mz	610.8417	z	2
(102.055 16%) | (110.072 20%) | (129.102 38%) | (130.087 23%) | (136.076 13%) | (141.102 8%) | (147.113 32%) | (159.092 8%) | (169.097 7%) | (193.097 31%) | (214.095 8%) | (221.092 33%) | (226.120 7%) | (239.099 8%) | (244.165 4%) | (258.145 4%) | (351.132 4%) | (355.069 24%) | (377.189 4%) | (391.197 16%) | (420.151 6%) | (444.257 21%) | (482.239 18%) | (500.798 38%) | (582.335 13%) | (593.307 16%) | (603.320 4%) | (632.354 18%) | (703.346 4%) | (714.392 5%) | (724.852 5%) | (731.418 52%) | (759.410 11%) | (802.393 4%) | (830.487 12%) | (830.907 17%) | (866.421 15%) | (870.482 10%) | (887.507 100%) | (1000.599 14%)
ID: GYIGVVNRSQK (99%)
Elemental formula: C53H89N17O16; Precursor error: +1.3 ppm; Intensity explained: 68%; Measured neutral mass: 1219.669 Da
Labelled peaks: 129.102 (y1-H2O), 130.087 (y1-NH3), 136.076 (Y immonium), 147.113 (y1), 193.097 (a2), 221.092 (b2), 258.145 (y2-NH3), 391.197 (b4), 444.257 (y8++), 500.798 (y9++), 582.335 (y10++), 632.354 (y5), 714.392 (y6-NH3), 731.418 (y6), 830.487 (y7), 870.482 (y8-NH3), 887.507 (y8), 1000.599 (y9)

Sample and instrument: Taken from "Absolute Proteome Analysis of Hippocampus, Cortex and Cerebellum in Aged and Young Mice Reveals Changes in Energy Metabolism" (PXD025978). The specimen is from Mus musculus. The protease here was trypsin. Fragmentation was carried out by HCD, with Q Exactive HF as the instrument.